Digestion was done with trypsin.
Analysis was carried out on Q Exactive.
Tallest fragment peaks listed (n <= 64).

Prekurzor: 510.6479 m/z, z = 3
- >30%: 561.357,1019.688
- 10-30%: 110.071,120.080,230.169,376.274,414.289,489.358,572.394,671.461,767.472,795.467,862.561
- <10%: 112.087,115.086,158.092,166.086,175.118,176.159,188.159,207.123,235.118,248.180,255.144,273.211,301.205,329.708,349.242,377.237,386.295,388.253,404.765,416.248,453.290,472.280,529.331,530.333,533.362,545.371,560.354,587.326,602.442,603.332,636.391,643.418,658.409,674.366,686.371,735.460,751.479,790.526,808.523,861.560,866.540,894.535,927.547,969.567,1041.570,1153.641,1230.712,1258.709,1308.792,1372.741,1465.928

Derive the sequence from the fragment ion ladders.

The 3+ precursor ion, m/z 510.6479, has neutral mass 1528.922 Da.

Starting from water plus a proton (19.018), the y series reads from the C-terminus:
y1 376.274: +357.256 = K(+229.16)
y2 489.358: +113.084 = L/I
y3 636.391: +147.033 = M(+15.99)
y4 735.460: +99.069 = V
y6 969.567: +234.107 = a gap that may be A + Y, or F + S, or H + P (this step gives no order)
MH+ exceeds the last y ion by 560.36, corresponding to a stretch that the mass alone does not identify

The b series is read from the N-terminus and starts from a proton (1.007):
b1 301.205: +300.198 = A with the terminal +229.16
b2 414.289: +113.084 = L/I
b3 561.357: +147.068 = F
b4 658.409: +97.052 = P
b5 795.467: +137.058 = H
b6 894.535: +99.068 = V
b7 1041.570: +147.035 = M(+15.99)
What is left from the last b ion to MH+ less water: 470.35 = a gap that may be K(+229.16) + L/I (this step gives no order)

The peptide that matches is [+229.1629]-ALFPHVM[+15.9949]IK[+229.1629], with a calculated mass of 1528.921 Da. Telling L from I takes more than these masses.

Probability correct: 99%
Ions assigned: 110.071 -> imm H, 120.080 -> imm F, 230.169 -> tag ion, 273.211 -> a1, 301.205 -> b1, 376.274 -> y1, 386.295 -> a2, 414.289 -> b2, 489.358 -> y2, 533.362 -> a3, 561.357 -> b3, 572.394 -> y3-64, 636.391 -> y3, 658.409 -> b4, 671.461 -> y4-64, 735.460 -> y4, 767.472 -> a5, 795.467 -> b5, 808.523 -> y5-64, 866.540 -> a6, 894.535 -> b6, 969.567 -> y6, 1041.570 -> b7